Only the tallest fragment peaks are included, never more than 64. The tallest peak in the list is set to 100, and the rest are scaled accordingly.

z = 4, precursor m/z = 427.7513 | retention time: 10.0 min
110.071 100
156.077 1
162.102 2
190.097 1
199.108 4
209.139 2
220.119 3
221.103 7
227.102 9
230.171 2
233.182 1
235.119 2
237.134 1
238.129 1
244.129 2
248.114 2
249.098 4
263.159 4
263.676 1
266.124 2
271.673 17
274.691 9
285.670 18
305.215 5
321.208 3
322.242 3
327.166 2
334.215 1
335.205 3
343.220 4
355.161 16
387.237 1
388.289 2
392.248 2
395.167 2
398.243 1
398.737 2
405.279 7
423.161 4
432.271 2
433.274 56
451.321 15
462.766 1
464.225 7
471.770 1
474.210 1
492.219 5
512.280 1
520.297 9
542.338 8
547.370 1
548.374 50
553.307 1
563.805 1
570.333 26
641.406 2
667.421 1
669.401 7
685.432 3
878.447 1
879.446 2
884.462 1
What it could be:
1) (tmtpro)-QHVPEQHPK(tmtpro) 99%
Modified residues: a TMTpro tag on the N-terminus and a TMTpro tag on K9
Explained intensity: 82%
Bond coverage: 7 of 8
Peak identities: 110.071: imm H, 433.274: b1, 548.374: y2, 570.333: b2, 285.670: b2++, 355.161: int(PEQ), 451.321: y1, 227.102: int(PE), 274.691: y2++, 520.297: y6++, 542.338: a2, 405.279: a1, 669.401: b3, 305.215: whole tag, 492.219: int(PEQH), 343.220: y3++, 199.108: int(PE-CO), 335.205: b3++, 685.432: y3, 209.139: int(HV-CO), 641.406: a3, 398.737: y4-NH3++, 395.167: int(EQH), 235.119: int(HP), 266.124: int(QH), 471.770: y5++, 238.129: int(QH-CO), 237.134: int(HV), 512.280: b6++, 553.307: b2-NH3, 667.421: y3-H2O, 462.766: y5-H2O++

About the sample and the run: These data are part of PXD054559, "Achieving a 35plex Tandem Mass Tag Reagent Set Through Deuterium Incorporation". The sample originates from Homo sapiens. The sample: material: cells. Proteins were proteolysed with trypsin. How were the ions fragmented? By HCD.